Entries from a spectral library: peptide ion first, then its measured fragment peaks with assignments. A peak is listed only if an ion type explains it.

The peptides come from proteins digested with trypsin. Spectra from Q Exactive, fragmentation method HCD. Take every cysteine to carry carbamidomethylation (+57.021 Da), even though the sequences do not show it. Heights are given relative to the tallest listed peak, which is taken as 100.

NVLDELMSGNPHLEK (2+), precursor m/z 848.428
104.05(32.7%) [imm. M]
186.12(100.0%) [a2]
214.12(91.4%) [b2]
327.20(47.2%) [b3]
358.16(31.1%) [int LDE]
623.36(62.4%) [y5]
794.41(29.5%) [y7]
881.45(72.5%) [y8]
1012.48(86.0%) [y9]
1125.58(41.3%) [y10]
1369.64(43.8%) [y12]
1482.73(42.3%) [y13]
P(correct): 90%

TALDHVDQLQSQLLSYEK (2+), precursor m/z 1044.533
439.22(48.8%) [y3]
526.25(100.0%) [y4]
538.26(71.7%) [b5]
637.33(61.5%) [b6]
639.34(46.2%) [y5]
844.43(61.1%) [y14^2+]
880.43(37.9%) [b8]
993.49(47.0%) [b9]
1035.53(52.2%) [prec-H2O^2+]
1121.56(41.4%) [b10]
1336.67(49.4%) [b12]
1451.74(90.6%) [y12]
1550.81(40.6%) [y13]
P(correct): 99%